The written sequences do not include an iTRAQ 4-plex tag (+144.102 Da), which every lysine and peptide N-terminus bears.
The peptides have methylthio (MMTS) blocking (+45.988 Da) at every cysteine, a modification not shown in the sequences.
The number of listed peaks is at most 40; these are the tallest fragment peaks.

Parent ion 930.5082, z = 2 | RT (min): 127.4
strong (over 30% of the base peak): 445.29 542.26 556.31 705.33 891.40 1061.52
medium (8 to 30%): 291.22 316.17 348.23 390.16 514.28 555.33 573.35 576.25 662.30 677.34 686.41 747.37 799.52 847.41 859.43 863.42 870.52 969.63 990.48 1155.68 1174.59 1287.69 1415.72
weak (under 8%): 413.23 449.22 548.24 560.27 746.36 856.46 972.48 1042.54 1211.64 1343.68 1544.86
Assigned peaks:
| m/z | ion |
|---|---|
| 291.22 | y1 |
| 316.17 | b2 |
| 348.23 | y2 |
| 390.16 | int PEY |
| 413.23 | b3 |
| 445.29 | y3 |
| 449.22 | int YWV |
| 542.26 | b4 |
| 556.31 | y4-NH3 |
| 573.35 | y4 |
| 576.25 | int PEYW |
| 677.34 | a5 |
| 705.33 | b5 |
| 799.52 | y6 |
| 863.42 | a6 |
| 891.40 | b6 |
| 969.63 | y8 |
| 972.48 | b7-H2O |
| 990.48 | b7 |
| 1061.52 | b8 |
| 1174.59 | b9 |
| 1287.69 | b10 |
| 1415.72 | b11 |
| 1544.86 | y12 |
Putative peptide: GNPEYWVALIQPGK, near certain, 99%
PTMs: only the fixed ones
Elemental formula: C82[13C]6H134N20[15N]2O22
Calculated mass: 1859.0185 Da
Precursor error: -9.0 ppm
Backbone bonds with an ion: 12 of 13
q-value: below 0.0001
From protein: Large ribosomal subunit protein uL16 (rplP, B5ELY6)
Position in protein: 88-101

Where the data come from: Sample species: Acidithiobacillus ferrooxidans ATCC 53993. The sample: strain: ATCC 53993; material: cells; itraq mix: control (114), adapted to 100 mM CdSO4 (115), 60 min shock in 75 mM CdSO4 (116). The proteins were cleaved with trypsin. Acquisition instrument: TripleTOF 5600.